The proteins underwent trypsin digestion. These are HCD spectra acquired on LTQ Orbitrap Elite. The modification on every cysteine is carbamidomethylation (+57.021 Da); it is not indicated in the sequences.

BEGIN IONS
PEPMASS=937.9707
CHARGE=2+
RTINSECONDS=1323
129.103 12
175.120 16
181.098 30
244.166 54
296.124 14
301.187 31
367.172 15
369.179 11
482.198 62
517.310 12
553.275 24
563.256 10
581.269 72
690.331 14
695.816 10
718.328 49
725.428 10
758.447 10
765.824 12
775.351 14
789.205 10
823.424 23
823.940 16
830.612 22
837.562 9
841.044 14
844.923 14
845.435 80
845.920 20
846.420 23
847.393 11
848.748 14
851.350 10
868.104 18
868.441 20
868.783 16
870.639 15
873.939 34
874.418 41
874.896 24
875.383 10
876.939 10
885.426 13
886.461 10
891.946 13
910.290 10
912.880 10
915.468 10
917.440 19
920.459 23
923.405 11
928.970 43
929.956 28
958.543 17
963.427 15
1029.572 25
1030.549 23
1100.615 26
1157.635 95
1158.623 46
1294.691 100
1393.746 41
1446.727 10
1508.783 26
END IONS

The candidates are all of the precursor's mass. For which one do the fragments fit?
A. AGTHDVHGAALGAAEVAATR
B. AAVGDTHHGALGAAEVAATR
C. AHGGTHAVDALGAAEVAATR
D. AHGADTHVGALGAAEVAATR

Answer: A, AGTHDVHGAALGAAEVAATR. A count of matched b and y ions gives 17 for A, 6 for B, 6 for C and 6 for D.

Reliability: 0.90
Marked peaks: 175.12: y1 | 367.17: b4 | 482.20: b5 | 517.31: y5 | 553.28: a6 | 563.26: b6-H2O | 581.27: b6 | 690.33: a7 | 718.33: b7 | 775.35: b8 | 823.42: y17++ | 873.94: y18++ | 917.44: b10 | 928.97: p-H2O++ | 958.54: y10 | 1029.57: y11 | 1100.62: y12 | 1157.64: y13 | 1294.69: y14 | 1393.75: y15 | 1508.78: y16